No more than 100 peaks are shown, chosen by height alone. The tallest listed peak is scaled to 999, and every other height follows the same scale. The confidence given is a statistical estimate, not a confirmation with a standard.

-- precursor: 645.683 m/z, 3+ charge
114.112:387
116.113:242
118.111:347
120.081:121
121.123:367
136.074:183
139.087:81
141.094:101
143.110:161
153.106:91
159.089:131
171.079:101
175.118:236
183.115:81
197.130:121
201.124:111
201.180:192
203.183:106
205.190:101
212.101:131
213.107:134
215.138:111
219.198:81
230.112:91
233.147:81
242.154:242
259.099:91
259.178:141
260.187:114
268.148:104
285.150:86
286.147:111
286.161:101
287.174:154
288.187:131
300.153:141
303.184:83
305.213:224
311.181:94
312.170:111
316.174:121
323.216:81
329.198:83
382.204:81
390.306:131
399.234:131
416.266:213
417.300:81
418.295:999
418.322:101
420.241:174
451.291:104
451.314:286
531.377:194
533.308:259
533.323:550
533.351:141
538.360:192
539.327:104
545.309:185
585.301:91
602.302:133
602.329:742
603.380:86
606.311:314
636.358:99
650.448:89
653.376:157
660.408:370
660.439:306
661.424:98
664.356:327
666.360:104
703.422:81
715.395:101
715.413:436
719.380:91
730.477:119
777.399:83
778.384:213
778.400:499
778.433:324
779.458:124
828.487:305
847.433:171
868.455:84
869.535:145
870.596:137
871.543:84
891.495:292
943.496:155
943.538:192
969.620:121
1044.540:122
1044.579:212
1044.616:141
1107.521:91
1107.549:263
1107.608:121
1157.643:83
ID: (itraq8)-IDMNLTDLLGELQR
Assignment confidence: secure
Runners-up: nothing close
Explained intensity: 44%
Bond coverage: 12 of 13
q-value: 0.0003
Neutral mass: 1934.027 Da
Residues the ladder does not order: L12-Q13
Marked peaks:
m/z 418.295: b_1
m/z 602.329: y_5
m/z 533.323: b_2
m/z 778.400: b_4
m/z 715.413: y_6
m/z 114.112: reporter ion
m/z 121.123: reporter ion
m/z 118.111: reporter ion
m/z 664.356: b_3
m/z 828.487: y_7
m/z 891.495: b_5
m/z 1107.549: b_7
m/z 116.113: reporter ion
m/z 175.118: y_1
m/z 305.213: whole tag
m/z 416.266: y_3
m/z 1044.579: y_9
m/z 943.538: y_8
m/z 545.309: y_4
m/z 300.153: internal LGE
m/z 390.306: a_1
m/z 399.234: y_3-NH3
m/z 286.147: y_2-NH3
m/z 636.358: y_11 2+
m/z 585.301: y_5-NH3
m/z 1157.643: y_10

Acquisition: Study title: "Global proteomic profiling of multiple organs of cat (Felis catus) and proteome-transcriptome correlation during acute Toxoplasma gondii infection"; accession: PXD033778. The sample was obtained from Felis catus. Sample details: time: 7 days post-infection. Digested with trypsin. Instrument of acquisition: TripleTOF 5600.